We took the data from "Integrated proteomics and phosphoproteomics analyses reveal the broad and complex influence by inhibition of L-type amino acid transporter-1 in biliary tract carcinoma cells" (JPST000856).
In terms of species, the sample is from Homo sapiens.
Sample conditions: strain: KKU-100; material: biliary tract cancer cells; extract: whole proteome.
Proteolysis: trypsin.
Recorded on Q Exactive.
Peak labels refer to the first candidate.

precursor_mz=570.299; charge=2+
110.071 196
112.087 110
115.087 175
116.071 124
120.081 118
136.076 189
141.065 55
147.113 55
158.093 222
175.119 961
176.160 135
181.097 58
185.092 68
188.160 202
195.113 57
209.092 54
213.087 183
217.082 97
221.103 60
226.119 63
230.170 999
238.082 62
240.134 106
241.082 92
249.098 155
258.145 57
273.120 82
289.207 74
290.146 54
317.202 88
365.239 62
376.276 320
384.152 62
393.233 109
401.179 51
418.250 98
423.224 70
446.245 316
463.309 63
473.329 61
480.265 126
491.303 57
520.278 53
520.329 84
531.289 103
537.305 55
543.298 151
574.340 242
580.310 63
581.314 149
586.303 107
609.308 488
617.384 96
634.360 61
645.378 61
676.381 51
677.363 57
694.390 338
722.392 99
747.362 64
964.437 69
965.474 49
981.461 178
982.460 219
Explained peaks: 175.119 is y1 +R, 290.146 is y2 +D, 531.289 is y4 +IQ, 747.362 is y6 +SE, 393.233 is b1 +(tmt)-Y, 480.265 is b2 +S, 609.308 is b3 +E, 722.392 is b4 +I, 965.474 is b6 +QD, 158.093 is y1-NH3, 273.120 is y2-NH3, 401.179 is y3-NH3, 365.239 is a1, 581.314 is a3, 112.087 is immonium R-NH3, 136.076 is immonium Y, 230.170 is whole tag
Sequences that fit:
#1 (tmt)-YSEIQDR (very strong)
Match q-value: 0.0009 | Measured neutral mass: 1138.583 Da | Residues whose order the peaks leave open: none